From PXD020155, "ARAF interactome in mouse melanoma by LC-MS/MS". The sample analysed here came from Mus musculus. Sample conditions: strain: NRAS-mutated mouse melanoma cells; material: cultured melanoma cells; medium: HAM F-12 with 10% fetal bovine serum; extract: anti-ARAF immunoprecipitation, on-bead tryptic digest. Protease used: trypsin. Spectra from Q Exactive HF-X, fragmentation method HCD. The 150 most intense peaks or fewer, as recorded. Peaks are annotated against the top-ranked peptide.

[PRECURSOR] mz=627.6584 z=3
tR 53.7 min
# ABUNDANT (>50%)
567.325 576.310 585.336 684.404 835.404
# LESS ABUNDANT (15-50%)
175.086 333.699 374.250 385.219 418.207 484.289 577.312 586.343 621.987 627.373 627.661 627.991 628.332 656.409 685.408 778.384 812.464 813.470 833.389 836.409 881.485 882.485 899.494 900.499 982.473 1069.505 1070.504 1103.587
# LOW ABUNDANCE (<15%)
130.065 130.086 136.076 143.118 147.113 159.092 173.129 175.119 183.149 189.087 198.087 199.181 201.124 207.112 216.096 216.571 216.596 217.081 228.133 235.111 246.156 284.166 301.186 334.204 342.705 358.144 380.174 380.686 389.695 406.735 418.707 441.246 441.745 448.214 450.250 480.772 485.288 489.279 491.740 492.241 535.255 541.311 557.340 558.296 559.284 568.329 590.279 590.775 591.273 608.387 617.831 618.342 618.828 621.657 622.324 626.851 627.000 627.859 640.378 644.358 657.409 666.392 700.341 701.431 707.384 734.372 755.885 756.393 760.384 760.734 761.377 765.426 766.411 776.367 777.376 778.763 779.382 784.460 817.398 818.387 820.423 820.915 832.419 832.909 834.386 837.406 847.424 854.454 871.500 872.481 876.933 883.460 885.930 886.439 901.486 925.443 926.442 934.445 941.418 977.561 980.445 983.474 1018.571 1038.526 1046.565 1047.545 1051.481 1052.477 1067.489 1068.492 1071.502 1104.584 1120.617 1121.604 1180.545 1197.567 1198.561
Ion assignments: 147.113 is y1 +K, 374.250 is y3 +RA, 489.279 is y4 +D, 576.310 is y5 +S, 778.384 is y6 +W[+15.9949], 389.695 is y6++, 835.404 is y7 +G, 418.207 is y7++, 982.473 is y8 +F, 491.740 is y8++, 1069.505 is y9 +S, 535.255 is y9++, 1197.567 is y10 +Q, 385.219 is b3 +RLD, 484.289 is b4 +V, 585.336 is b5 +T, 684.404 is b6 +V, 342.705 is b6++, 812.464 is b7 +Q, 406.735 is b7++, 899.494 is b8 +S, 450.250 is b8++, 1046.565 is b9 +F, 1103.587 is b10 +G, 832.419 is b14++, 130.086 is y1-NH3, 201.124 is y2-NH3, 558.296 is y5-H2O, 559.284 is y5-NH3, 380.686 is y6-H2O++, 817.398 is y7-H2O, 818.387 is y7-NH3, 1180.545 is y10-NH3, 590.279 is y10-H2O++, 590.775 is y10-NH3++, 567.325 is b5-H2O, 284.166 is b5-H2O++, 666.392 is b6-H2O, 333.699 is b6-H2O++, 881.485 is b8-H2O, 441.246 is b8-H2O++, 557.340 is a5, 656.409 is a6, 871.500 is a8, 1018.571 is a9, 621.657 is precursor-H2O+++, 621.987 is precursor-NH3+++, 627.661 is precursor+++, 198.087 is internal-QS-H2O, 216.096 is internal-QS, 228.133 is internal-VQ, 159.092 is imm. W, 334.204 is b6-H2O++ isotope, 418.707 is y7++ isotope, 441.745 is b8-H2O++ isotope, 485.288 is b4 isotope, 492.241 is y8++ isotope, 568.329 is b5-H2O isotope, 577.312 is y5 isotope, 586.343 is b5 isotope, 591.273 is y10-NH3++ isotope, 622.324 is precursor-NH3+++ isotope, 627.991 is precursor+++ isotope, 628.332 is precursor+++ 2nd isotope, 657.409 is a6 isotope, 685.408 is b6 isotope, 779.382 is y6 isotope, 813.470 is b7 isotope, 836.409 is y7 isotope, 837.406 is y7 2nd isotope, 882.485 is b8-H2O isotope, 900.499 is b8 isotope, 983.474 is y8 isotope, 1070.504 is y9 isotope, 1071.502 is y9 2nd isotope, 1104.584 is b10 isotope, 1198.561 is y10 isotope
Proposed sequence: RLDVTVQSFGW[+15.9949]SDRAK (probable, 90%)
Elemental formula: C82H129N25O26
Error: -0.4 ppm